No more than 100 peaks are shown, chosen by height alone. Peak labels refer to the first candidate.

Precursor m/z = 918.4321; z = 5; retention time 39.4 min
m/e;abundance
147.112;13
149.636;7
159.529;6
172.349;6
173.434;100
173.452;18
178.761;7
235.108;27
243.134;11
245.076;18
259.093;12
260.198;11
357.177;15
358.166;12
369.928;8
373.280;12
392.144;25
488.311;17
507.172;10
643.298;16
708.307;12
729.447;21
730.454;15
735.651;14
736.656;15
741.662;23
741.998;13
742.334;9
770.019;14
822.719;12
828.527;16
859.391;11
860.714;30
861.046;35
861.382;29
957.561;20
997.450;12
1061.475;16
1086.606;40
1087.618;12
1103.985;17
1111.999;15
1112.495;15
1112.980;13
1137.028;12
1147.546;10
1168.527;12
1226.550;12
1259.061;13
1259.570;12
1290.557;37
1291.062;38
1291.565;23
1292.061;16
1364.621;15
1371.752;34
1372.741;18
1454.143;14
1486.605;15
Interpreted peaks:
  147.112 y1
  260.198 y2
  373.280 y3
  488.311 y4
  729.447 y6
  828.527 y7
  957.561 y8
  1086.606 y9
  1371.752 y12
  1061.475 b17(2+)
  1111.999 b18(2+)
  741.662 b18(3+)
  1168.527 b19(2+)
  1290.557 b21(2+)
  860.714 b21(3+)
  357.177 int(LQD)
  392.144 int(EDF)
  507.172 int(DFED)
  730.454 y6 M+1
  741.998 b18(3+) M+1
  742.334 b18(3+) M+2
  861.046 b21(3+) M+1
  861.382 b21(3+) M+2
  1087.618 y9 M+1
  1112.495 b18(2+) M+1
  1291.062 b21(2+) M+1
  1291.565 b21(2+) M+2
  1292.061 b21(2+) M+3
Suggested sequence: M[+15.9949]ENM[+15.9949]DRVKEETLAHFEETLEDFEDFVGDIEEVLQDIIK, highly likely
Elemental formula: C199H307N47O73S2
Monoisotopic mass: 4587.1197 Da
Mass error: +1.0 ppm
Matched intensity: 54%
Backbone bonds with an ion: 13 of 37
Protein match: Polyribonucleotide nucleotidyltransferase (pnp, Q18BI4)
Residues: 267-304
Residues whose order the peaks leave open: M1-E17, E20-D21, F22-V26, G27-I29, L33-Q34

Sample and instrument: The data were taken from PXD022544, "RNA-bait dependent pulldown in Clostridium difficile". Sample organism: Clostridioides difficile 630. Proteolysis was carried out with trypsin. The instrument was Orbitrap Fusion, and the fragmentation method was HCD.